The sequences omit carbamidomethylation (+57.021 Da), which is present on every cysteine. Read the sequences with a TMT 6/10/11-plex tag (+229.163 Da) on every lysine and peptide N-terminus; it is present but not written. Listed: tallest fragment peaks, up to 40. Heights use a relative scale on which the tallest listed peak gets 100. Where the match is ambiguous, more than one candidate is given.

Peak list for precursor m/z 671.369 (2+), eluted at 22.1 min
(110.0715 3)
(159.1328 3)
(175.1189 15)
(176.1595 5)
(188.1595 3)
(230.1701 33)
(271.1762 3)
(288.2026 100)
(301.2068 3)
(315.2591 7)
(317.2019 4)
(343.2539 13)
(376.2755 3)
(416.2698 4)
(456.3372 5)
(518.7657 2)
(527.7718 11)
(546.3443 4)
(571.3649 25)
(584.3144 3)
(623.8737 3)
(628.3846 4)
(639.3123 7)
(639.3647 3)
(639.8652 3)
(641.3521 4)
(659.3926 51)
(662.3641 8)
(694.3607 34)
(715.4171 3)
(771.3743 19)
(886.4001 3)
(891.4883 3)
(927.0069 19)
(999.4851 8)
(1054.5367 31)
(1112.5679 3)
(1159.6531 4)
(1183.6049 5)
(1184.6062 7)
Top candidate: ILDGSHSDLR - 99%
Elemental formula: C54[13C]4H97N16[15N]O19 | Intensity explained: 63% | Cleavages seen: 7 of 9 | Source protein: Glyceraldehyde-3-phosphate dehydrogenase (gap, A0A6P1ZHM0) | Organism: Oceanidesulfovibrio marinus | Measured neutral mass: 1340.723 Da
Interpreted peaks: immonium H at 110.0715; y1 at 175.1189; cleaved tag at 230.1701; y2-NH3 at 271.1762; y2 at 288.2026; a1 at 315.2591; b1 at 343.2539; b2 at 456.3372; b8-H2O^2 at 518.7657; b8^2 at 527.7718; b3 at 571.3649; b9^2 at 584.3144; b4 at 628.3846; precursor-H2O^2 at 662.3641; b5 at 715.4171; y7 at 771.3743; y8 at 886.4001; y9 at 999.4851; b8 at 1054.5367

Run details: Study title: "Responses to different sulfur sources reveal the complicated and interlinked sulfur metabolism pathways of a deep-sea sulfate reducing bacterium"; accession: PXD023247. Sample organism: Oceanidesulfovibrio marinus. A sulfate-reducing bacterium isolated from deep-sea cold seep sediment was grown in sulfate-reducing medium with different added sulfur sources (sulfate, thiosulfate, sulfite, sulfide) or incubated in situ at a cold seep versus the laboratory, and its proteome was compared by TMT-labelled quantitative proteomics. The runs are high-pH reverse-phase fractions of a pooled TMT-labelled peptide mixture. The sample: run type: fraction series; strain: CS1; material: cells. The protein sample was treated with trypsin for digestion. The instrument was Q Exactive Plus, and the fragmentation method was HCD.